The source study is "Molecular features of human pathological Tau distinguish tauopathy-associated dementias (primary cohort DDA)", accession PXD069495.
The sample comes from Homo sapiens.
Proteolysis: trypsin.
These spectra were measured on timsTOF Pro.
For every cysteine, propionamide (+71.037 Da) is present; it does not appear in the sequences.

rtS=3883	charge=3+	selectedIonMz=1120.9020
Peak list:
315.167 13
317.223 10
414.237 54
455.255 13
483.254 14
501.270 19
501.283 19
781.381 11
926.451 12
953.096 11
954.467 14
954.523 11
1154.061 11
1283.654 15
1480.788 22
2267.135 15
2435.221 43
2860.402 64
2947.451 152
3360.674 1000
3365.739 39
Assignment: NSLVSPAQEPAPLQTAM[Oxidation]EPQTTVVHNATDGIK, 60%
Peak labels:
  315.17 b3
  317.22 y3
  414.24 b4
  483.25 b5-H2O
  501.27 b5
  926.45 b9
  1480.79 y14
  2267.14 y21
  2435.22 y23
  2860.40 y27
  2947.45 y28
  3360.67 p